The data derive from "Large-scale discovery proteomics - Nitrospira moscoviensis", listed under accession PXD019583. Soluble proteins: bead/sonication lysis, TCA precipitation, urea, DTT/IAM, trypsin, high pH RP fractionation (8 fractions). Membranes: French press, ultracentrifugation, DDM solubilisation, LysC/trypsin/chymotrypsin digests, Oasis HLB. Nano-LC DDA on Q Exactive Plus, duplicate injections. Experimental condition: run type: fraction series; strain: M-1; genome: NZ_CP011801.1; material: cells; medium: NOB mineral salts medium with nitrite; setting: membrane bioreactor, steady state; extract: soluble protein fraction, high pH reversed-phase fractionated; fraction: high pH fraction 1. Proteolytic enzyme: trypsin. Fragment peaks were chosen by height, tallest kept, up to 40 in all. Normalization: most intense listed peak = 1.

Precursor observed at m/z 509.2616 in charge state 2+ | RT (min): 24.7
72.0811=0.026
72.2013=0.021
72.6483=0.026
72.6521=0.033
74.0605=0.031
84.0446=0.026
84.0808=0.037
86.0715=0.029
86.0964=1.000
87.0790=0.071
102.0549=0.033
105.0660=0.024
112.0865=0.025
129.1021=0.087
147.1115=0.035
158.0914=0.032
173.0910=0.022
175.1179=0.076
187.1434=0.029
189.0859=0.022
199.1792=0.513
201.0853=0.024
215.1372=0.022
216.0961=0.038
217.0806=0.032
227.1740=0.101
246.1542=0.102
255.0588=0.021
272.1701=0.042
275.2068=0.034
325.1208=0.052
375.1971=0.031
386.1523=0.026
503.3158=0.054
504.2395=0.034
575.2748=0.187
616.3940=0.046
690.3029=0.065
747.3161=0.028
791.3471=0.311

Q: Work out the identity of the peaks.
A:
- y1, 175.1179
- y2, 246.1542
- y3, 375.1971
- y4, 504.2395
- y5, 575.2748
- y6, 690.3029
- y7, 791.3471
- b2, 227.1740
- y1-NH3, 158.0914
- a2, 199.1792
- int. AE-CO, 173.0910
- int. IT-CO, 187.1434
- int. TD-CO, 189.0859
- int. AE, 201.0853
- int. IT, 215.1372
- int. TD, 217.0806
- imm T, 74.0605
- imm E-H2O, 84.0446
- imm L/I, 86.0964
- imm E, 102.0549
- imm R-NH3, 112.0865

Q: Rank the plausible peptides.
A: LITDAEEAR [0.99]

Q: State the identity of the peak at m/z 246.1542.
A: The signal at m/z 246.1542 corresponds to y2, namely the last 2 residues (AR), charge 1+.